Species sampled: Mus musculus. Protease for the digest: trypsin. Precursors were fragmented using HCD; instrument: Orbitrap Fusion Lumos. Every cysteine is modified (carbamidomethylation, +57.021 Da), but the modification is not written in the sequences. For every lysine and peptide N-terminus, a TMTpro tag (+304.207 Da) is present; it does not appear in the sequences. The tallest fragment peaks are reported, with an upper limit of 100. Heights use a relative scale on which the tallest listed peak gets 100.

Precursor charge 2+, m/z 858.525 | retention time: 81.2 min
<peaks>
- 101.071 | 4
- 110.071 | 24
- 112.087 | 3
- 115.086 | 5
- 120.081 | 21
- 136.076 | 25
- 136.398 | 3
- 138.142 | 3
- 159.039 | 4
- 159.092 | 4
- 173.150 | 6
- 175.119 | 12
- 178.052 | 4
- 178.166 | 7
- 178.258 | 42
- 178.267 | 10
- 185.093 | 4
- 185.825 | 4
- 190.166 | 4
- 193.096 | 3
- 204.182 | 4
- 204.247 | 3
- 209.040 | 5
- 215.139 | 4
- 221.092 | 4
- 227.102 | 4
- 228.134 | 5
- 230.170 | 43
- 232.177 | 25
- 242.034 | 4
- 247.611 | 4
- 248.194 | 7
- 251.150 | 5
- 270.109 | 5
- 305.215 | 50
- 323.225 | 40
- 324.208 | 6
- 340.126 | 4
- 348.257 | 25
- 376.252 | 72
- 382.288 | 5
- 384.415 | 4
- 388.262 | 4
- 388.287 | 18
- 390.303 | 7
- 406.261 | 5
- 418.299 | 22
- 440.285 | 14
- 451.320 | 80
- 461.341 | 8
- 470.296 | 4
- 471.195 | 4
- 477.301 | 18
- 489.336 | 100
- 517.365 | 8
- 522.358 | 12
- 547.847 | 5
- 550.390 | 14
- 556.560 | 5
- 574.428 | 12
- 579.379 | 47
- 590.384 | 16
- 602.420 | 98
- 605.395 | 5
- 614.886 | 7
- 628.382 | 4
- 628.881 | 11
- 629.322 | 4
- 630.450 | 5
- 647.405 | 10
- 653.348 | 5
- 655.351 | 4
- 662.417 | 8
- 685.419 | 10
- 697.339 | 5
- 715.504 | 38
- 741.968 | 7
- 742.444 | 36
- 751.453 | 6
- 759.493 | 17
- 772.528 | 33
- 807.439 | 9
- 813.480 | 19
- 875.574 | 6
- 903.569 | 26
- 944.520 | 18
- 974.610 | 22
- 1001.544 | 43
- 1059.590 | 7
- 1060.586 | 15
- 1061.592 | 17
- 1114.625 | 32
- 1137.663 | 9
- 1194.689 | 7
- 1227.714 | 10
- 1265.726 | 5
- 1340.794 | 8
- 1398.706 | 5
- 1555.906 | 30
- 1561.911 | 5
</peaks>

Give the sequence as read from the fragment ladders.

Precursor m/z = 858.525, charge = 2+, neutral mass = 1715.035 Da.

y ions in order from the C-terminus, measured from water plus a proton (19.018):
y1 451.320: +432.302 = K(+304.21)
y2 522.358: +71.038 = A
y3 579.379: +57.021 = G
y4 742.444: +163.065 = Y
y5 813.480: +71.036 = A
y6 944.520: +131.040 = M
y7 1001.544: +57.024 = G
y8 1114.625: +113.081 = L/I
y9 1227.714: +113.089 = L/I
y10 1340.794: +113.080 = L/I
Remainder from the last y ion to MH+: 375.25 = A with the terminal +304.21

b series, N-terminal residue first, counted from a proton (1.007):
b1 376.252: +375.245 = A with the terminal +304.21
b2 489.336: +113.084 = L/I
b3 602.420: +113.084 = L/I
b4 715.504: +113.084 = L/I
b5 772.528: +57.024 = G
b6 903.569: +131.041 = M
b7 974.610: +71.041 = A
b8 1137.663: +163.053 = Y
b9 1194.689: +57.026 = G
b10 1265.726: +71.037 = A
MH+ less water exceeds the last b ion by 432.31, corresponding to K(+304.21)

The peptide comes out as ALIIGMAYGAK, calculated mass 1715.030 Da. Telling L from I takes more than these masses.

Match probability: 99%
Peak annotations: 136.076 Imm-Y; 193.096 internal YG-28; 221.092 internal YG; 305.215 whole tag; 348.257 a1; 376.252 b1; 451.320 y1; 461.341 a2; 489.336 b2; 522.358 y2; 574.428 a3; 579.379 y3; 602.420 b3; 715.504 b4; 742.444 y4; 772.528 b5; 813.480 y5; 875.574 a6; 903.569 b6; 944.520 y6; 974.610 b7; 1001.544 y7; 1114.625 y8; 1137.663 b8; 1194.689 b9; 1227.714 y9; 1265.726 b10; 1340.794 y10